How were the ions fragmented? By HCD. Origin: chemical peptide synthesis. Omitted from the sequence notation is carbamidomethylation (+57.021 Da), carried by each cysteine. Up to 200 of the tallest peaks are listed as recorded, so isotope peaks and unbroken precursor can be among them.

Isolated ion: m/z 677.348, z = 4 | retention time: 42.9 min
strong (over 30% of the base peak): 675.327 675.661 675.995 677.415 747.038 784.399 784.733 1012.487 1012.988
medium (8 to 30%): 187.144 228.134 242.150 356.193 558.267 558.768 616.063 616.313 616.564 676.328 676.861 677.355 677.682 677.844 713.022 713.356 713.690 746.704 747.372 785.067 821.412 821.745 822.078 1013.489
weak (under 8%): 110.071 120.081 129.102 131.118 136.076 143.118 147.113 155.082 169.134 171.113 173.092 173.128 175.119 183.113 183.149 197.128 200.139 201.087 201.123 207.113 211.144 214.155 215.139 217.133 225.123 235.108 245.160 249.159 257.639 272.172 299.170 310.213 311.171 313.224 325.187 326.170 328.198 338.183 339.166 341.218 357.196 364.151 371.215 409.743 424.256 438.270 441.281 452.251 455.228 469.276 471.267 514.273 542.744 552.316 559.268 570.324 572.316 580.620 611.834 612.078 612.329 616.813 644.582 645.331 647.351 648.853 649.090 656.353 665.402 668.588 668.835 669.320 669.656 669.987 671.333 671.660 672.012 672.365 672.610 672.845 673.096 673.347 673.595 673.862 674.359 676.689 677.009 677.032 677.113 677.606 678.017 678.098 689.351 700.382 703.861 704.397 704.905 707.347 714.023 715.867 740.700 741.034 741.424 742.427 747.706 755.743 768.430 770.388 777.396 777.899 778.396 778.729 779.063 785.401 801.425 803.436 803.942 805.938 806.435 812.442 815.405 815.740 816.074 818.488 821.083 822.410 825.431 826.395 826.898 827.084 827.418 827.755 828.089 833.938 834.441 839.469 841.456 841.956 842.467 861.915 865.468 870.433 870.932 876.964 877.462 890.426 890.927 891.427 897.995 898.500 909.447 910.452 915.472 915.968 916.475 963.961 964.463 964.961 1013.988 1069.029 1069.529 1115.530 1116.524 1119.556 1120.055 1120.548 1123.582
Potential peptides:
1. GGLQLTLPFGAWRGHPGCTQTQAPR [99%]
Monoisotopic mass: 2705.3609 Da
Bonds covered: 15 of 24
Observed mass: 2705.363 Da
Matched peaks:
* 110.071 = imm(H)
* 120.081 = imm(F)
* 143.118 = int GL-CO
* 155.082 = int PG
* 171.113 = int GL
* 175.119 = y(1)
* 183.149 = int LP-CO
* 187.144 = int LT-CO
* 197.128 = int LT-H2O
* 200.139 = a(3)
* 211.144 = int LP
* 214.155 = int LQ-CO
* 215.139 = int LT
* 228.134 = b(3)
* 242.150 = int LQ
* 272.172 = y(2)
* 299.170 = int GLQ
* 328.198 = a(4)
* 338.183 = b(4)-H2O
* 339.166 = b(4)-NH3
* 356.193 = b(4)
* 357.196 = b(4) M+1
* 441.281 = a(5)
* 452.251 = b(5)-NH3
* 469.276 = b(5)
* 471.267 = y(4)
* 552.316 = b(6)-H2O
* 558.267 = y(10)++
* 558.768 = y(10)++ M+1
* 559.268 = int PFGAW
* 570.324 = b(6)
* 572.316 = y(5)
* 665.402 = b(7)-H2O
* 672.845 = p-H2O++++
* 673.096 = p-NH3++++
* 673.347 = p-NH3++++ M+1
* 673.595 = p-NH3++++ M+2
* 675.327 = y(18)+++
* 675.661 = y(18)+++ M+1
* 675.995 = y(18)+++ M+2
* 676.328 = y(18)+++ M+3
* 713.022 = y(19)+++
* 713.356 = y(19)+++ M+1
* 713.690 = y(19)+++ M+2
* 714.023 = y(19)+++ M+3
* 746.704 = y(20)+++
* 747.038 = y(20)+++ M+1
* 747.372 = y(20)+++ M+2
* 747.706 = y(20)+++ M+3
* 784.399 = y(21)+++
* 784.733 = y(21)+++ M+1
* 785.067 = y(21)+++ M+2
* 785.401 = y(21)+++ M+3
* 801.425 = y(7)
* 826.395 = y(14)++
* 826.898 = y(14)++ M+1
* 827.084 = y(22)+++
* 827.418 = y(22)+++ M+1
* 827.755 = y(22)+++ M+2
* 828.089 = y(22)+++ M+3
* 861.915 = y(15)++
* 890.426 = y(16)++
* 890.927 = y(16)++ M+1
* 891.427 = y(16)++ M+2
* 963.961 = y(17)++
* 964.463 = y(17)++ M+1
* 964.961 = y(17)++ M+2
* 1012.487 = y(18)++
* 1012.988 = y(18)++ M+1
* 1013.489 = y(18)++ M+2
* 1013.988 = y(18)++ M+3
* 1069.029 = y(19)++
* 1069.529 = y(19)++ M+1
* 1115.530 = y(10)
* 1119.556 = y(20)++
* 1120.055 = y(20)++ M+1
* 1120.548 = y(20)++ M+2